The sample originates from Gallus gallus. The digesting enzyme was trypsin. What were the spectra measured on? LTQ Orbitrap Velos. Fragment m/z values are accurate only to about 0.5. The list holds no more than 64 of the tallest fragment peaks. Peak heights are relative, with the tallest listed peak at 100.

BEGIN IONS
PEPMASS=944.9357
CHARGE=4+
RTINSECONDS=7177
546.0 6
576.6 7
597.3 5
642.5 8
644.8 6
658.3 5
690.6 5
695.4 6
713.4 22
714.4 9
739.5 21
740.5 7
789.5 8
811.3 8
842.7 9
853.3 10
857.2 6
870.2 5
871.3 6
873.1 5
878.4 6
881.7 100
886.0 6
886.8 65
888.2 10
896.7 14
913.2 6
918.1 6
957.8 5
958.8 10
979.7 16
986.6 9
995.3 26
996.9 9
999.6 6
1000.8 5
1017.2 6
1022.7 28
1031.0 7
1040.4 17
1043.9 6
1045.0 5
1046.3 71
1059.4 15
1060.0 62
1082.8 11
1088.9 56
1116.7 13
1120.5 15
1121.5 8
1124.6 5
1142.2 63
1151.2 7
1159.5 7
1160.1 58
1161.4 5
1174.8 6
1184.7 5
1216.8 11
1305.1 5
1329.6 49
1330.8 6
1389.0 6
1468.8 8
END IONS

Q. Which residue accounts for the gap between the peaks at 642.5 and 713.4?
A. A residue mass of 71.0, that of alanine (A), matches the observed gap of 70.9.

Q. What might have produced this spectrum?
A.
  (pyro)-QIEC(cam)QAEDYPEISIEQVGQVVQC(cam)DVHYGLVC(cam)K - almost certain

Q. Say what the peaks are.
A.
mz,ion
546.0,y9++
576.6,y5
642.5,b5
695.4,b6-H2O
713.4,b6
714.4,b6 iso1
739.5,y6
740.5,y6 iso1
811.3,y21+++
853.3,y14++
881.7,y15++
886.8,y23+++
995.3,y17++
999.6,b17-H2O++
1046.3,y27+++
1059.4,y18++
1088.9,y28+++
1120.5,b9
1121.5,b9 iso1
1142.2,y29+++
1160.1,y20++
1329.6,y23++ or b11-NH3

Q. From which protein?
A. VWFD domain-containing protein (MUC5ACL, A0A8V0ZTK4), residues 1887 to 1918.

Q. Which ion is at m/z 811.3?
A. At m/z 811.3 the ion is y21+++, which denotes the last 21 residues (ISIEQVGQVVQCDVHYGLVCK), charge 3+.

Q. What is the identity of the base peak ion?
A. What appears at m/z 881.7 is y15++, namely the last 15 residues (GQVVQCDVHYGLVCK), charge 2+.